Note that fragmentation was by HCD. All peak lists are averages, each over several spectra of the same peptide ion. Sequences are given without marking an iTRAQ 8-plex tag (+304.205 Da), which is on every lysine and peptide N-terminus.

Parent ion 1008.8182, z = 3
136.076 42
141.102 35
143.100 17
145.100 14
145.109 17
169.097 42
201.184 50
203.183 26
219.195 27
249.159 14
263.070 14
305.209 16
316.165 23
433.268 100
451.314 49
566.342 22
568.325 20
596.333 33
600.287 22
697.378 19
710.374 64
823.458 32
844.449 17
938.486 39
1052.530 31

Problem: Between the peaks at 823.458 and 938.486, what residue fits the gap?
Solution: The two peaks differ by 115.028; this matches aspartate (D), residue mass 115.027.

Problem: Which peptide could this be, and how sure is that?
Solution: QYNLDNM(ox)M(ox)DGFYIAPAFMDK (prob. 0.98)

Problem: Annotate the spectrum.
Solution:
y1 451.31
y2 566.34
y3 697.38
y4 844.45
b1 433.27
b2 596.33
b3 710.37
b4 823.46
b5 938.49
b6 1052.53
internal AP-CO 141.10
internal AP 169.10
internal M(ox)D 263.07
internal PAF 316.17
imm Y 136.08
cleaved tag 305.21

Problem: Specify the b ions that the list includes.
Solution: b1, b2, b3, b4, b5 and b6.